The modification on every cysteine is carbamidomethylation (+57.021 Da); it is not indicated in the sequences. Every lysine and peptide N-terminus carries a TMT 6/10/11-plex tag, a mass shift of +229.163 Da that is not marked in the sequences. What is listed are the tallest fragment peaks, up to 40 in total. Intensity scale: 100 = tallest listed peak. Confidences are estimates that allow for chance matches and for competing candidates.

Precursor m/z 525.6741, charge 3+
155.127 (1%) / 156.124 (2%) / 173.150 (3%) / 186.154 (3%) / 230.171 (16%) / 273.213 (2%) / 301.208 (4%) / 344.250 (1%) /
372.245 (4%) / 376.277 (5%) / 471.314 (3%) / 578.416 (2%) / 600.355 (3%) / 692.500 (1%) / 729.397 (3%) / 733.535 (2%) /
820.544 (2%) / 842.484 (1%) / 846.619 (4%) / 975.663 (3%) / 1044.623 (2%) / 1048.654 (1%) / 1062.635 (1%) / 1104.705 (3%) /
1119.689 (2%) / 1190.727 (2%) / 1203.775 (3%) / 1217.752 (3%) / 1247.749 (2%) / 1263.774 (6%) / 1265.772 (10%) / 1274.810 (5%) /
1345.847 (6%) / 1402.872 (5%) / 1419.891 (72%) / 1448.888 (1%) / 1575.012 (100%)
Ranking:
  AAVEELKK (0.99)
Mods: only the fixed ones; Formula: C63[13C]12H130N13[15N]3O19; Matched intensity: 55%; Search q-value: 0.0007; Source protein: Chaperonin GroEL (groEL, Q0KDR7); Precursor neutral mass: 1574.000 Da; Cleavage: one end was not made by the enzyme; Order not shown by the fragments: none
Peak labels:
  230.171 cleaved tag
  273.213 a1
  301.208 b1
  344.250 a2
  372.245 b2
  376.277 y1
  471.314 b3
  600.355 b4
  729.397 b5
  733.535 y2
  842.484 b6
  846.619 y3
  975.663 y4
  1104.705 y5
  1203.775 y6
  1274.810 y7
  1575.012 parent

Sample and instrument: The sample material stems from Cupriavidus necator H16. Sample conditions: strain: H16; material: cells. Digestion protease: trypsin. Spectra from Q Exactive. Fragments with a clear isotope pattern were recalculated as singly charged ions.